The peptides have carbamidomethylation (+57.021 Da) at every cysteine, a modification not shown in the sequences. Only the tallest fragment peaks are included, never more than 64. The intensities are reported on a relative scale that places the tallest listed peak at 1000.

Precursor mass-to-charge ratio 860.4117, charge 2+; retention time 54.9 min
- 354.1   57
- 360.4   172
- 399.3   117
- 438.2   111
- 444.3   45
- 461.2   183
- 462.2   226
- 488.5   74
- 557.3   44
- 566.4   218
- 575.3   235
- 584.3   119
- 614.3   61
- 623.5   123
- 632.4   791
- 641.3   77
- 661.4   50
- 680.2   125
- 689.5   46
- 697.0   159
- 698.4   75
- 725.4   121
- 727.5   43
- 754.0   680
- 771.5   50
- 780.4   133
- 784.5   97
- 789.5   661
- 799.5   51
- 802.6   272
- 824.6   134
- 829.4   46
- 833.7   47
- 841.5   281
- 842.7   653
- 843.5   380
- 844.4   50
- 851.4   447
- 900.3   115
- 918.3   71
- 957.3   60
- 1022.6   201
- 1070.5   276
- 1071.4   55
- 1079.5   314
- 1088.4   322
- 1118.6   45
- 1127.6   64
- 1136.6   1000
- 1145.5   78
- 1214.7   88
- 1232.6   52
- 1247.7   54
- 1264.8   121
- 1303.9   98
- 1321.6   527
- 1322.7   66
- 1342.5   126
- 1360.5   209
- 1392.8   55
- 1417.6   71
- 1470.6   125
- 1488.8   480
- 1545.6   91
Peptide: AAAGGAGQGGYGGLGSQGAGR 0.99
Monoisotopic mass: 1718.8085 Da | Matched intensity: 82% | Backbone bonds with an ion: 17 of 20 | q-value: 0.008 | Precursor neutral mass: 1718.809 Da | Peptide ends: one end was not made by the enzyme | Stretches of unproven order: Y11-G12, G13-L14
Labelled peaks:
  1136.6 y_13
  632.4 y_7
  754.0 y_18++
  789.5 y_19++
  1321.6 y_15
  1488.8 b_19
  851.4 p-H2O++
  1088.4 b_14
  1079.5 y_12
  841.5 y_10-H2O
  1070.5 b_14-H2O
  802.6 y_9
  575.3 y_6
  566.4 b_8-H2O
  1360.5 b_17
  1022.6 y_11
  360.4 y_4
  697.0 y_16++
  780.4 y_19-H2O++
  1342.5 b_17-H2O
  680.2 b_10-H2O
  1470.6 b_19-H2O
  623.5 b_9-H2O
  1264.8 y_14
  725.4 y_17++
  584.3 b_8
  399.3 b_6
  900.3 b_12-H2O
  438.2 b_7-H2O
  784.5 y_9-H2O
  1545.6 b_20
  1214.7 b_16-H2O
  1145.5 b_15
  641.3 b_9
  698.4 b_10
  918.3 b_12
  1417.6 b_18
  1322.7 y_15 isotope
  1127.6 b_15-H2O
  614.3 y_7-H2O
  957.3 b_13-H2O
  1392.8 y_16
  1247.7 y_14-NH3
  1232.6 b_16
  661.4 y_15++
  1118.6 y_13-H2O
  557.3 y_6-H2O
  727.5 y_8-H2O

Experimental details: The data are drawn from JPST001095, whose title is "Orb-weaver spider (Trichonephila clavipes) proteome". Sampled organism(s): Trichonephila clavipes. Conditions of this sample: material: dragline silk. The protein sample was treated with trypsin for digestion. The peptides were measured on LTQ Orbitrap. Expect fragment mass errors of up to 0.5 m/z.